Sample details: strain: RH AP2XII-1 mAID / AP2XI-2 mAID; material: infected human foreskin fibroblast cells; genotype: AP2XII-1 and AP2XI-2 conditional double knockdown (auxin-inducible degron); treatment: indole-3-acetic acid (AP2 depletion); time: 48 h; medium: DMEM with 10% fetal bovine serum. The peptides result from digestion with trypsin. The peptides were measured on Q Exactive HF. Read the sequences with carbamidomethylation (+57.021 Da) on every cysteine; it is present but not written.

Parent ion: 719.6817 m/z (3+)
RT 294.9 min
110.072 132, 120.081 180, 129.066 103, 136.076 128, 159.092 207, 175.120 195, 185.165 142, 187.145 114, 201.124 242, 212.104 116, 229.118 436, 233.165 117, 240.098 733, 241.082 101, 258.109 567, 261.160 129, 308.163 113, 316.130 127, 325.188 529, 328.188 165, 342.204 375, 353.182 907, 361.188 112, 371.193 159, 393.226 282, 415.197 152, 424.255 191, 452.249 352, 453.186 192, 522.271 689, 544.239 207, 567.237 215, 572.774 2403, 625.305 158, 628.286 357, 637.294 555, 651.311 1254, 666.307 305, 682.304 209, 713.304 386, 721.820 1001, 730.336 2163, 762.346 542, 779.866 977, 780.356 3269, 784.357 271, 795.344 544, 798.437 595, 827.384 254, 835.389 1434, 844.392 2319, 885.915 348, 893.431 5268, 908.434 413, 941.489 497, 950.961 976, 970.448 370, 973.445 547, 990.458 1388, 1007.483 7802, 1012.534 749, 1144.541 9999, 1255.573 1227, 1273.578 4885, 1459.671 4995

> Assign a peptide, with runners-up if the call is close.
EQIVEVWEHNLEEEFAR
Confidence: 99%

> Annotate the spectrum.
y9 = 1144.541, y8 = 1007.483, y7 = 893.431, y11 = 1459.671, y10 = 1273.578, y6 = 780.356, y9++ = 572.774, y13++ = 844.392, y11++ = 730.336, y13-H2O++ = 835.389, y8-NH3 = 990.458, y5 = 651.311, y10-H2O = 1255.573, y11-NH3++ = 721.820, y12++ = 779.866, b3-H2O = 353.182, b2-H2O = 240.098, y4 = 522.271, b2 = 258.109, y10++ = 637.294, y6-H2O = 762.346, internal-VE = 229.118, internal-IVE = 342.204, y10-H2O++ = 628.286, b4-H2O = 452.249, y3 = 393.226, internal-VE-CO = 201.124, internal-WEHN = 567.237, immonium W = 159.092, internal-EVWE = 544.239, y1 = 175.120, internal-WEH = 453.186, immonium F = 120.081, internal-VEV = 328.188, b3 = 371.193, internal-EVW = 415.197, immonium H = 110.072, internal-WE = 316.130, b2-NH3 = 241.082

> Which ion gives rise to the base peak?
The signal at m/z 1144.541 is annotated y9: the last 9 residues (HNLEEEFAR), charge 1+.